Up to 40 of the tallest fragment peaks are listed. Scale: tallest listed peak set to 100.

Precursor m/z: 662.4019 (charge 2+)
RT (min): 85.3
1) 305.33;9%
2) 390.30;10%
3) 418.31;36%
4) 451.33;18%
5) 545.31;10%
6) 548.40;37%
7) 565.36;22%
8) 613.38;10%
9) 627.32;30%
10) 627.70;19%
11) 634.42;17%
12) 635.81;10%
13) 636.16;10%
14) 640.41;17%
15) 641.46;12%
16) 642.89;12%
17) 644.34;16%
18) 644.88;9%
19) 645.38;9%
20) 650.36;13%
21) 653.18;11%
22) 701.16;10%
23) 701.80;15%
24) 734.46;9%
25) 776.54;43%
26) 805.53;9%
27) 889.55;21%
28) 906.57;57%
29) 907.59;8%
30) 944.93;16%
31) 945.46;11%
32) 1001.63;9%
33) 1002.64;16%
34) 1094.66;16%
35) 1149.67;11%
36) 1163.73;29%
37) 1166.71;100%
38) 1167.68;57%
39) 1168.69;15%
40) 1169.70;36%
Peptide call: [TMTpro]-ITAGEILFR
ID confidence: 99%
Alternative assignments: none found
Chemical formula: C55[13C]7H103N13[15N]2O16 | Calculated monoisotopic mass: 1322.7883 Da | Mass error: +0.7 ppm | Intensity explained: 31% | Protein match: Oligopeptide transport system permease protein OppB (KY5_5227, A0A291QFM6) | Position in protein: 80-88 | Observed mass: 1322.789 Da | Order not shown by the fragments: G4-E5
Explained peaks: 390.30 -> a1 | 418.31 -> b1 | 548.40 -> y4 | 734.46 -> y6 | 776.54 -> b5 | 805.53 -> y7 | 889.55 -> b6 | 906.57 -> y8 | 907.59 -> y8 isotope | 1002.64 -> b7 | 1149.67 -> b8

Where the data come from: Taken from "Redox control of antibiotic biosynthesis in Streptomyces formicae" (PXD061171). Origin (species): Streptomyces formicae. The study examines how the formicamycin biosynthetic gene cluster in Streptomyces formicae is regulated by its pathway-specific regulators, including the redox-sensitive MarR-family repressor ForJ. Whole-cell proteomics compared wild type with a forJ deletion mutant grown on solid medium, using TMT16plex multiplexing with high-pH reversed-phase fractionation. Sample conditions: material: whole-cell biomass; medium: SFM agar; time: 5 days growth. Protein digestion was performed with trypsin. Measured on Orbitrap Eclipse (CID). The fragment scans are low resolution (about ±0.5 m/z).